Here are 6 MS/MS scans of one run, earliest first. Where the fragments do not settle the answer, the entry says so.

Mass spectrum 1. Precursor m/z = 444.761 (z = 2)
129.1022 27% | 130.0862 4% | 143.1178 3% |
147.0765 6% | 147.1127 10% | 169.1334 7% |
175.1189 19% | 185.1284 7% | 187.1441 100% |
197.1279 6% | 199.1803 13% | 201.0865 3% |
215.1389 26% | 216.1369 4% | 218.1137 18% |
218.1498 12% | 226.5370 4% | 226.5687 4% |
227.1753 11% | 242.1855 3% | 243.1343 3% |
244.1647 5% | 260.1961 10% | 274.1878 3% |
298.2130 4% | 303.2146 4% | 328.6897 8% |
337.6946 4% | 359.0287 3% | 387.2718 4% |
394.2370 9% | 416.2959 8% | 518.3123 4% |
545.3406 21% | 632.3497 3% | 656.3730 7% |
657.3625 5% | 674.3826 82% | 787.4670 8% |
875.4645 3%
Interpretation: TLEELKR, firm, 99%
Modifications: none; Monoisotopic mass: 887.5076 Da; Explained intensity: 65%; Protein's organism: Fervidobacterium pennivorans
Identified fragments:
129.1022 27% <unknown> | 130.0862 4% <unknown> | 143.1178 3% <unknown> |
147.0765 6% <unknown> | 147.1127 10% <unknown> | 169.1334 7% <unknown> |
175.1189 19% <y1> | 185.1284 7% <unknown> | 187.1441 100% <a2> |
197.1279 6% <b2-H2O> | 199.1803 13% <unknown> | 201.0865 3% <unknown> |
215.1389 26% <b2> | 216.1369 4% <unknown> | 218.1137 18% <unknown> |
218.1498 12% <unknown> | 226.5370 4% <unknown> | 226.5687 4% <unknown> |
227.1753 11% <unknown> | 242.1855 3% <int LK> | 243.1343 3% <int LE> |
244.1647 5% <unknown> | 260.1961 10% <unknown> | 274.1878 3% <unknown> |
298.2130 4% <unknown> | 303.2146 4% <y2> | 328.6897 8% <y5-H2O(2+)> |
337.6946 4% <y5(2+)> | 359.0287 3% <unknown> | 387.2718 4% <unknown> |
394.2370 9% <y6(2+)> | 416.2959 8% <y3> | 518.3123 4% <unknown> |
545.3406 21% <y4> | 632.3497 3% <unknown> | 656.3730 7% <y5-H2O> |
657.3625 5% <y5-NH3> | 674.3826 82% <y5> | 787.4670 8% <y6> |
875.4645 3% <unknown>

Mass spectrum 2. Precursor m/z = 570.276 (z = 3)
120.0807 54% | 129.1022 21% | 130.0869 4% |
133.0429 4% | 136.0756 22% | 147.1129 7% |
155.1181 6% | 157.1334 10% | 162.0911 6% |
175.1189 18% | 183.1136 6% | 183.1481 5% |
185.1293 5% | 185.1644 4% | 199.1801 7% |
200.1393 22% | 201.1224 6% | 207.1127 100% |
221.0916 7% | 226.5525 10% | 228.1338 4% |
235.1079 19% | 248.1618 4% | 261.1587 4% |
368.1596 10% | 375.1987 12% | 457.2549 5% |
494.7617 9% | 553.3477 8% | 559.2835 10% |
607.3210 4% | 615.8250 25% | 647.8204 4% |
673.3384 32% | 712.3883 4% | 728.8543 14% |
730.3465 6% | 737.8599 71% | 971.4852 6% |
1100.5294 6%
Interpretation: SFEDLEQLTRDAER, firm, 99%
Modifications: none; Monoisotopic mass: 1707.8064 Da; Explained intensity: 66%; Protein's organism: Fervidobacterium pennivorans
Identified fragments:
120.0807 54% <immonium F> | 129.1022 21% <unknown> | 130.0869 4% <unknown> |
133.0429 4% <unknown> | 136.0756 22% <unknown> | 147.1129 7% <unknown> |
155.1181 6% <unknown> | 157.1334 10% <unknown> | 162.0911 6% <unknown> |
175.1189 18% <y1> | 183.1136 6% <unknown> | 183.1481 5% <unknown> |
185.1293 5% <unknown> | 185.1644 4% <unknown> | 199.1801 7% <unknown> |
200.1393 22% <unknown> | 201.1224 6% <unknown> | 207.1127 100% <a2> |
221.0916 7% <unknown> | 226.5525 10% <unknown> | 228.1338 4% <unknown> |
235.1079 19% <b2> | 248.1618 4% <unknown> | 261.1587 4% <unknown> |
368.1596 10% <unknown> | 375.1987 12% <y3> | 457.2549 5% <unknown> |
494.7617 9% <y8(2+)> | 553.3477 8% <unknown> | 559.2835 10% <y9(2+)> |
607.3210 4% <unknown> | 615.8250 25% <y10(2+)> | 647.8204 4% <unknown> |
673.3384 32% <y11(2+)> | 712.3883 4% <unknown> | 728.8543 14% <y12-H2O(2+)> |
730.3465 6% <y6-NH3> | 737.8599 71% <y12(2+)> | 971.4852 6% <y8-NH3> |
1100.5294 6% <y9-NH3>

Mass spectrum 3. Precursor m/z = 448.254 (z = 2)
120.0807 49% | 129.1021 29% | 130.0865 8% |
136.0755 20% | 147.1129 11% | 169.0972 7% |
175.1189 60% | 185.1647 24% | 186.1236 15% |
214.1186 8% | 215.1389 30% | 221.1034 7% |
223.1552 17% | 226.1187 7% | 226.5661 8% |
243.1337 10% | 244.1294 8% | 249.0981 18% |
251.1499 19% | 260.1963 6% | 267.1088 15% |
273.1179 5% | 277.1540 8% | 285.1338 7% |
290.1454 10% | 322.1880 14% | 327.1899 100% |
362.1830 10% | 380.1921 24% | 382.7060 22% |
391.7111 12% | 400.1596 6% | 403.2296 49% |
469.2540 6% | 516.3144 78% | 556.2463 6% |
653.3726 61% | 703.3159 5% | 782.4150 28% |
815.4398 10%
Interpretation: LHEIVER, firm, 98%
Modifications: none; Monoisotopic mass: 894.4923 Da; Explained intensity: 38%; Protein's organism: Fervidobacterium pennivorans
Identified fragments:
120.0807 49% <unknown> | 129.1021 29% <unknown> | 130.0865 8% <unknown> |
136.0755 20% <unknown> | 147.1129 11% <unknown> | 169.0972 7% <unknown> |
175.1189 60% <y1> | 185.1647 24% <unknown> | 186.1236 15% <unknown> |
214.1186 8% <unknown> | 215.1389 30% <unknown> | 221.1034 7% <unknown> |
223.1552 17% <a2> | 226.1187 7% <unknown> | 226.5661 8% <unknown> |
243.1337 10% <unknown> | 244.1294 8% <unknown> | 249.0981 18% <unknown> |
251.1499 19% <b2> | 260.1963 6% <unknown> | 267.1088 15% <unknown> |
273.1179 5% <unknown> | 277.1540 8% <unknown> | 285.1338 7% <unknown> |
290.1454 10% <unknown> | 322.1880 14% <unknown> | 327.1899 100% <unknown> |
362.1830 10% <b3-H2O> | 380.1921 24% <b3> | 382.7060 22% <y6-H2O(2+)> |
391.7111 12% <y6(2+)> | 400.1596 6% <unknown> | 403.2296 49% <y3> |
469.2540 6% <unknown> | 516.3144 78% <y4> | 556.2463 6% <unknown> |
653.3726 61% <unknown> | 703.3159 5% <unknown> | 782.4150 28% <y6> |
815.4398 10% <unknown>

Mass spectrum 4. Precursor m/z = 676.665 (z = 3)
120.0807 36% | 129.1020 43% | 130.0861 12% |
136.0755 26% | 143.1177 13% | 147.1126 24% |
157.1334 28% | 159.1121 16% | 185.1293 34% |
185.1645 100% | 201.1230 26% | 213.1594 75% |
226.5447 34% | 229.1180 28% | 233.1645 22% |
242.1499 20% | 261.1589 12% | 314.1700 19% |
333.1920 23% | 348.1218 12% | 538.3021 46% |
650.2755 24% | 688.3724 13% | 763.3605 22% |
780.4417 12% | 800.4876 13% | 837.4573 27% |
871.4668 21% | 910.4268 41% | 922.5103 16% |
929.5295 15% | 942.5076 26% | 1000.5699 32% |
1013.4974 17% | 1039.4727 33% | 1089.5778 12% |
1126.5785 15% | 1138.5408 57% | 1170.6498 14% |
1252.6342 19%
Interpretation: VSETMDIYNEIKSELEK, tentative, 60%; another sequence or form, tentative, 40%
Identified fragments:
120.0807 36% <unknown> | 129.1020 43% <y1-H2O> | 130.0861 12% <y1-NH3> |
136.0755 26% <immonium Y> | 143.1177 13% <unknown> | 147.1126 24% <y1> |
157.1334 28% <unknown> | 159.1121 16% <a2> | 185.1293 34% <unknown> |
185.1645 100% <unknown> | 201.1230 26% <unknown> | 213.1594 75% <unknown> |
226.5447 34% <unknown> | 229.1180 28% <unknown> | 233.1645 22% <unknown> |
242.1499 20% <unknown> | 261.1589 12% <unknown> | 314.1700 19% <unknown> |
333.1920 23% <unknown> | 348.1218 12% <unknown> | 538.3021 46% <unknown> |
650.2755 24% <unknown> | 688.3724 13% <unknown> | 763.3605 22% <unknown> |
780.4417 12% <unknown> | 800.4876 13% <unknown> | 837.4573 27% <unknown> |
871.4668 21% <unknown> | 910.4268 41% <unknown> | 922.5103 16% <unknown> |
929.5295 15% <unknown> | 942.5076 26% <unknown> | 1000.5699 32% <unknown> |
1013.4974 17% <unknown> | 1039.4727 33% <unknown> | 1089.5778 12% <y9> |
1126.5785 15% <unknown> | 1138.5408 57% <unknown> | 1170.6498 14% <unknown> |
1252.6342 19% <y10>
Apparently also in the isolation window: IVVEFLSDDWK/2 at m/z 675.85, with 213.1594 is b2, 333.1920 is y2, 650.2755 is y5, 763.3605 is y6, 910.4268 is y7, 1039.4727 is y8, 1138.5408 is y9

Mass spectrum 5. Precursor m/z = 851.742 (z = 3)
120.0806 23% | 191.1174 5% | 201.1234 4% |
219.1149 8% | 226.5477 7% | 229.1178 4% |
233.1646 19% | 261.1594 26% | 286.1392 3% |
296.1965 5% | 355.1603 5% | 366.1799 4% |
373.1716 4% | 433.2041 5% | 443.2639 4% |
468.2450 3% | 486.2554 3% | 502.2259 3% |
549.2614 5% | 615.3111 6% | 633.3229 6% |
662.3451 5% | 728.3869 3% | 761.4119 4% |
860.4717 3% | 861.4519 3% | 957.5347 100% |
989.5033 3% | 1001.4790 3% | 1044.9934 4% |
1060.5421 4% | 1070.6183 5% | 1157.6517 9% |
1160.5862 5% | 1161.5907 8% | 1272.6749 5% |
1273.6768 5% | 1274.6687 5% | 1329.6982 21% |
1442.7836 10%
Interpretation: FAFVADFWNHGFLTHGC[Carbamidomethyl]LSAGAK, tentative, 60%; another sequence or form, tentative, 40%
Identified fragments:
120.0806 23% <immonium F> | 191.1174 5% <a2> | 201.1234 4% <y2-NH3> |
219.1149 8% <b2> | 226.5477 7% <unknown> | 229.1178 4% <unknown> |
233.1646 19% <unknown> | 261.1594 26% <unknown> | 286.1392 3% <unknown> |
296.1965 5% <unknown> | 355.1603 5% <unknown> | 366.1799 4% <b3> |
373.1716 4% <unknown> | 433.2041 5% <unknown> | 443.2639 4% <unknown> |
468.2450 3% <unknown> | 486.2554 3% <unknown> | 502.2259 3% <unknown> |
549.2614 5% <unknown> | 615.3111 6% <unknown> | 633.3229 6% <unknown> |
662.3451 5% <unknown> | 728.3869 3% <unknown> | 761.4119 4% <unknown> |
860.4717 3% <unknown> | 861.4519 3% <unknown> | 957.5347 100% <unknown> |
989.5033 3% <unknown> | 1001.4790 3% <y10> | 1044.9934 4% <y19(2+)> |
1060.5421 4% <unknown> | 1070.6183 5% <unknown> | 1157.6517 9% <unknown> |
1160.5862 5% <unknown> | 1161.5907 8% <unknown> | 1272.6749 5% <unknown> |
1273.6768 5% <unknown> | 1274.6687 5% <unknown> | 1329.6982 21% <unknown> |
1442.7836 10% <unknown>
Apparently also in the isolation window: IFIGDSIPVVITSEGR/2 at m/z 851.97, with 261.1594 is b2, 549.2614 is y5, 633.3229 is b6, 662.3451 is y6, 761.4119 is y7, 957.5347 is y9, 1070.6183 is y10, 1157.6517 is y11, 1272.6749 is y12, 1329.6982 is y13, 1442.7836 is y14

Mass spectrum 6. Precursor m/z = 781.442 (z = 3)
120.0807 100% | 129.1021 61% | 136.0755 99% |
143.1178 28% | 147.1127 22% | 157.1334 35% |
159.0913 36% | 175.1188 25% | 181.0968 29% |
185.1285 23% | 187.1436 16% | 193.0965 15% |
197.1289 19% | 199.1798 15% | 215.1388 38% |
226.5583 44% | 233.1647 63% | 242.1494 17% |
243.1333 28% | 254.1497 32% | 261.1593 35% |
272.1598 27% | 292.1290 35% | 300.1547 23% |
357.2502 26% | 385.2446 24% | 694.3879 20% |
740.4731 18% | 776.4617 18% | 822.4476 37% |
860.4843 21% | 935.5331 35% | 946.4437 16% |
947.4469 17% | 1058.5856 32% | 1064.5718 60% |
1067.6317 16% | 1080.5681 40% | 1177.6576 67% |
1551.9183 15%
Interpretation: YQWLSLPLALVGVVVKENGEK, tentative, 60%; another sequence or form, tentative, 40%
Identified fragments:
120.0807 100% <unknown> | 129.1021 61% <y1-H2O> | 136.0755 99% <immonium Y> |
143.1178 28% <unknown> | 147.1127 22% <y1> | 157.1334 35% <unknown> |
159.0913 36% <immonium W> | 175.1188 25% <unknown> | 181.0968 29% <unknown> |
185.1285 23% <unknown> | 187.1436 16% <unknown> | 193.0965 15% <unknown> |
197.1289 19% <unknown> | 199.1798 15% <unknown> | 215.1388 38% <unknown> |
226.5583 44% <unknown> | 233.1647 63% <unknown> | 242.1494 17% <unknown> |
243.1333 28% <unknown> | 254.1497 32% <unknown> | 261.1593 35% <unknown> |
272.1598 27% <unknown> | 292.1290 35% <b2> | 300.1547 23% <unknown> |
357.2502 26% <unknown> | 385.2446 24% <unknown> | 694.3879 20% <unknown> |
740.4731 18% <unknown> | 776.4617 18% <y15(2+)> | 822.4476 37% <unknown> |
860.4843 21% <unknown> | 935.5331 35% <unknown> | 946.4437 16% <unknown> |
947.4469 17% <unknown> | 1058.5856 32% <y10> | 1064.5718 60% <unknown> |
1067.6317 16% <unknown> | 1080.5681 40% <unknown> | 1177.6576 67% <unknown> |
1551.9183 15% <y15>
Apparently also in the isolation window: LTGIIEIQFGTTIR/2 at m/z 781.45, with 175.1188 is y1, 215.1388 is b2, 272.1598 is b3, 385.2446 is b4, 694.3879 is y6, 822.4476 is y7, 935.5331 is y8, 1064.5718 is y9, 1177.6576 is y10

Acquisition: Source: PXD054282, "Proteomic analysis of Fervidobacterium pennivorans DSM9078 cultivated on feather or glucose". The sample is from Fervidobacterium pennivorans DSM 9078. Conditions of this sample: strain: DSM 9078; genome: CP003260. Protein cleavage by trypsin. Acquired on Orbitrap Exploris 480.